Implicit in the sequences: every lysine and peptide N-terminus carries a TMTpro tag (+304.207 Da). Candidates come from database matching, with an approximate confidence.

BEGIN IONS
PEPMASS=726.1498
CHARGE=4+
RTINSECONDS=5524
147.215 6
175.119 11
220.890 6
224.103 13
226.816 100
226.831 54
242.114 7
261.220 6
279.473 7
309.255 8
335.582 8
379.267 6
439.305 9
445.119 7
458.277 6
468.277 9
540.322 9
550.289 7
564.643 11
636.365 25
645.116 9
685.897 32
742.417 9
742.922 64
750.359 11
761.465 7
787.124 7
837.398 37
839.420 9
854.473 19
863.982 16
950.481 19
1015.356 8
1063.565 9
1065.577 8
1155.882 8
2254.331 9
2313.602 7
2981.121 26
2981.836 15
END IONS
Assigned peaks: y1 +R = 175.119, y4 +MML = 550.289, y6 +AE = 750.359, y7 +S = 837.398, y8 +L = 950.481, y9 +I = 1063.565, b1 +Y = 468.277, b5 = 839.420, b6++ +K = 636.365, b7++ +V = 685.897, b8++ +N = 742.922, b11-H2O++ = 854.473, internal PGS-H2O = 224.103, internal PGS = 242.114
Call: YAGQDKVNPGSIILSAEMMLR - confident
Chemical formula: C115[13C]14H215N29[15N]4O37S2
Share of listed intensity explained: 42%
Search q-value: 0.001
Precursor neutral mass: 2900.570 Da

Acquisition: Enzyme: trypsin. Spectrometer: Orbitrap Fusion Lumos.